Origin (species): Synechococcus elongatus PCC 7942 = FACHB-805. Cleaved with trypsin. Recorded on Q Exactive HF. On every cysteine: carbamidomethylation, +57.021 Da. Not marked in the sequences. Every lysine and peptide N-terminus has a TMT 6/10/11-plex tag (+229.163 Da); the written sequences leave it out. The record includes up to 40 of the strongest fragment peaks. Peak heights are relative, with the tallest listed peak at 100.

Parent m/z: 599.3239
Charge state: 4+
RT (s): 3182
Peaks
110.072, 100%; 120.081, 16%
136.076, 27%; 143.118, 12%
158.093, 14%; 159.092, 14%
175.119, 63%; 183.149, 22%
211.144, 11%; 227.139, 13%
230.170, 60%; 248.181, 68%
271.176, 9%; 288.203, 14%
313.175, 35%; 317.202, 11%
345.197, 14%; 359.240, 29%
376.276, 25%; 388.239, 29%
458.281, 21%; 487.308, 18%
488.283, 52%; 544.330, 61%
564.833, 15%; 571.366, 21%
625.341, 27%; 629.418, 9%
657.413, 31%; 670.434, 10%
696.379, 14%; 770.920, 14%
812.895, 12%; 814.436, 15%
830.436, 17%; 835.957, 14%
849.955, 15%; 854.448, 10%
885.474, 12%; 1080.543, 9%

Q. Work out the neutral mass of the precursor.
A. 2393.266 Da = 4 × (m/z − 1.00728).

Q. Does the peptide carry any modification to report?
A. No, nothing to report.

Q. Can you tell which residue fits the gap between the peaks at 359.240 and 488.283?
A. The gap equals 129.043 and corresponds to glutamate (E), which has a residue mass of 129.043.

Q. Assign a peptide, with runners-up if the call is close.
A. SAVGLLSDRWPESAAHEALR, probability 99%

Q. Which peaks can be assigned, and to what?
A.
110.072  imm. H
158.093  y1-NH3
159.092  imm. W
175.119  y1
230.170  cleaved tag
271.176  y2-NH3
288.203  y2
313.175  y5(2+)
317.202  b1
359.240  y3
388.239  b2
487.308  b3
488.283  y4
544.330  b4
564.833  b9(2+)
625.341  y5
629.418  a5
657.413  b5
696.379  y6
770.920  b12(2+)
812.895  y14(2+)
814.436  b13(2+)
849.955  b14(2+)
854.448  y8
885.474  b15(2+)
1080.543  y10

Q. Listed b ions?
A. b1, b2, b3, b4, b5, b9, b12, b13, b14 and b15.

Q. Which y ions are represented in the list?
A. y1, y2, y3, y4, y5, y6, y8, y10 and y14.

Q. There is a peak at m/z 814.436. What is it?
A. m/z: 814.436 | Ion: b13(2+) | Description: the first 13 residues (SAVGLLSDRWPES), charge 2+

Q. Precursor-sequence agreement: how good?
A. m/z calculated: 599.3236. Resulting error: +0.4 ppm.